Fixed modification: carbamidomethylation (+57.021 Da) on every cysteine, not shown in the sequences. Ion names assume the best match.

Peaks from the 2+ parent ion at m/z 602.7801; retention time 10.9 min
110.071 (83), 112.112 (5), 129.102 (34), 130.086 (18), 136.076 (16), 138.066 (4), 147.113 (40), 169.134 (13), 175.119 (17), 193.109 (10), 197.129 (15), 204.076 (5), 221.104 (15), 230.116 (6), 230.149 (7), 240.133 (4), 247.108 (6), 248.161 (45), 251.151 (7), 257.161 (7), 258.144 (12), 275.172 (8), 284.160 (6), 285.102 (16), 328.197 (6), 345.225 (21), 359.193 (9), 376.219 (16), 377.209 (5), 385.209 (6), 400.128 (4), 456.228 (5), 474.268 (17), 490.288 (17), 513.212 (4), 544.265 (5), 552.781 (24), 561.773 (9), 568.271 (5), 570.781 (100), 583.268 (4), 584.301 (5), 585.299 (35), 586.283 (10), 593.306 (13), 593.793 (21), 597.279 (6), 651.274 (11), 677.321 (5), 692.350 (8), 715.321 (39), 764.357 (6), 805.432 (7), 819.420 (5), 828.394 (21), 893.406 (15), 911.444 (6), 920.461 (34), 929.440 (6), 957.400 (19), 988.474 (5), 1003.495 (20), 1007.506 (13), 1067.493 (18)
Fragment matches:
110.071  immonium H
129.102  y(1)-H2O
130.086  y(1)-NH3
147.113  y(1)
221.104  b(2)-CH4SO
230.149  y(2)-H2O
248.161  y(2)
285.102  b(2)
359.193  y(3)-H2O
400.128  b(3)
490.288  y(4)
513.212  b(4)
570.781  precursor-CH4SO++
651.274  b(6)-CH4SO
692.350  y(6)
764.357  b(7)-CH4SO
805.432  y(7)
893.406  b(8)-CH4SO
920.461  y(8)
957.400  b(8)
1003.495  y(9)-CH4SO
1067.493  y(9)
Likeliest peptide: HM[Oxidation]DLSDLETK
Confidence: high, 99%
Modifications: oxidation on M2 | Chemical formula: C49H81N13O20S | Backbone bonds with an ion: 7 of 9 | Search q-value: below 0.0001 | Observed mass: 1203.546 Da | Residues the ladder does not order: S5-D6, L7-E8

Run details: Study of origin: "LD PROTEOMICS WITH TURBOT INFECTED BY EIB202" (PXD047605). This one is from Scophthalmus maximus. Sample conditions: material: liver lipid droplets; time: 48 hours post-injection; treatment: PBS injection (control). Protease used: trypsin. For these measurements the instrument was Q Exactive HF and fragmentation was done by HCD.